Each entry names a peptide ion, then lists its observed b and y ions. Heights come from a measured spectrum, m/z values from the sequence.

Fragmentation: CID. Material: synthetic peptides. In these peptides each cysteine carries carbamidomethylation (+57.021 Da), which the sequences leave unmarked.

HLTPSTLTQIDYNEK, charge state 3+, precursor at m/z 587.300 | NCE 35
    225.129   1 b4(2+)
    251.150   4 b2
    268.645   1 b5(2+)
    276.155   3 y2
    277.134   1 y4(2+)
    319.169   1 b6(2+)
    334.648   1 y5(2+)
    352.198   5 b3
    375.711   12 b7(2+)
    390.198   12 y3
    391.190   8 y6(2+)
    426.235   57 b8(2+)
    449.251   1 b4
    455.219   14 y7(2+)
    490.264   15 b9(2+)
    505.743   29 y8(2+)
    536.283   4 b5
    546.806   100 b10(2+)
    553.262   21 y4
    562.285   6 y9(2+)
    604.320   7 b11(2+)
    612.809   1 y10(2+)
    637.330   13 b6
    656.325   1 y11(2+)
    668.289   82 y5
    685.851   23 b12(2+)
    704.851   1 y12(2+)
    742.873   6 b13(2+)
    750.414   36 b7
    755.375   2 y13(2+)
    781.373   62 y6
    807.394   16 b14(2+)
    851.462   10 b8
    909.431   22 y7
    979.521   17 b9
    1010.479   9 y8
    1092.605   1 b10
    1123.563   1 y9
    1207.632   1 b11
    1224.611   1 y10
    1311.643   1 y11

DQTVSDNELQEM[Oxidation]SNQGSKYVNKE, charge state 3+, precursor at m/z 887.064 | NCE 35
    244.093   1 b2
    276.155   1 y2
    345.140   2 b3
    390.198   1 y3
    434.232   1 y7(2+)
    444.209   2 b4
    462.743   1 y8(2+)
    489.267   1 y4
    526.772   1 y9(2+)
    531.241   1 b5
    583.794   1 y10(2+)
    627.310   1 y11(2+)
    646.268   1 b6
    652.330   1 y5
    700.827   2 y12(2+)
    760.311   1 b7
    765.349   3 y13(2+)
    780.425   1 y6
    829.378   3 y14(2+)
    867.457   1 y7
    889.353   1 b8
    924.479   1 y8
    950.441   3 y16(2+)
    1002.437   1 b9
    1004.432   1 b18(2+)
    1007.463   8 y17(2+)
    1052.537   1 y9
    1064.976   11 y18(2+)
    1085.963   1 b19(2+)
    1108.492   100 y19(2+)
    1130.496   1 b10
    1135.498   2 b20(2+)
    1158.026   38 y20(2+)
    1166.580   1 y10
    1192.519   1 b21(2+)
    1253.612   1 y11
    1256.566   1 b22(2+)
    1259.539   1 b11
    1272.580   1 y22(2+)
    1400.647   1 y12
    1406.574   1 b12
    1493.606   1 b13
    1529.690   1 y13
    1607.649   1 b14
    1735.708   1 b15
    1770.833   1 y15
    1792.729   1 b16
    1879.761   1 b17

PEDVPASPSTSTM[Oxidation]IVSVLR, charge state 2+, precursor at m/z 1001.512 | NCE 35
    288.203   1 y2
    342.130   19 b3
    387.271   1 y3
    441.198   24 b4
    474.303   9 y4
    511.289   1 y9(2+)
    538.251   2 b5
    573.372   4 y5
    605.329   1 y11(2+)
    609.288   3 b6
    653.855   4 y12(2+)
    686.456   3 y6
    696.320   10 b7
    697.371   7 y13(2+)
    732.890   1 y14(2+)
    781.416   33 y15(2+)
    793.373   1 b8
    830.951   11 y16(2+)
    833.491   2 y7
    880.405   2 b9
    888.464   1 y17(2+)
    934.539   4 y8
    952.985   1 y18(2+)
    981.452   1 b10
    1021.571   6 y9
    1068.484   1 b11
    1122.619   4 y10
    1169.532   1 b12
    1209.651   3 y11
    1306.703   74 y12
    1316.568   1 b13
    1393.736   17 y13
    1429.651   2 b14
    1464.773   5 y14
    1528.720   4 b15
    1561.825   100 y15
    1615.752   1 b16
    1660.894   2 y16
    1714.820   1 b17
    1775.921   1 y17
    1827.904   2 b18
    1904.963   1 y18